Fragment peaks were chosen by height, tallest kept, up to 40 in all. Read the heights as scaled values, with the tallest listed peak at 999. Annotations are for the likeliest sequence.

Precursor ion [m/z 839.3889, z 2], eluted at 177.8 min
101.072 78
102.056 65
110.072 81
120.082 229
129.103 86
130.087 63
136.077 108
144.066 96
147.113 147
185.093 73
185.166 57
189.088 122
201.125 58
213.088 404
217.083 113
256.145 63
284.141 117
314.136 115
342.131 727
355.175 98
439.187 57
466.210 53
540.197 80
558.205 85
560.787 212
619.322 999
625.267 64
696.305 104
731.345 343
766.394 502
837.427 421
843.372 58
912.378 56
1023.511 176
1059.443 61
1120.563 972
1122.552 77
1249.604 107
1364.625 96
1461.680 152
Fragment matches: y(5) = 619.322, y(9) = 1120.563, int PDE = 342.131, y(6) = 766.394, y(7) = 837.427, int PD = 213.088, y(12)++ = 731.345, Imm-F = 120.082, y(9)++ = 560.787, y(8) = 1023.511, y(12) = 1461.680, a(2) = 189.088, int PW = 284.141, b(3) = 314.136, b(2) = 217.083, y(10) = 1249.604, int PDEPWA = 696.305, int PWA = 355.175, y(11) = 1364.625, b(5) = 558.205, b(5)-H2O = 540.197, int PD-CO = 185.093, Imm-E = 102.056, int PDEPW = 625.267, int PW-CO = 256.145, b(9) = 1059.443, int PDEP = 439.187, b(8) = 912.378
Possible identities:
1) DTPDEPWAFPAREF - near certain
Modified residues: none
Precursor error: +9.6 ppm
Matched intensity: 87%
Backbone bonds with an ion: 8 of 13
Protein's organism: Homo sapiens
Observed mass: 1676.763 Da
Stretches of unproven order: D1-T2, P10-F14

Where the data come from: Sampled organism(s): Homo sapiens. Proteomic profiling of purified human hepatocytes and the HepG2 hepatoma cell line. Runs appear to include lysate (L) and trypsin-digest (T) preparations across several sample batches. Sample conditions: method: Q Exactive, LC-MS/MS. Dissociation method: HCD.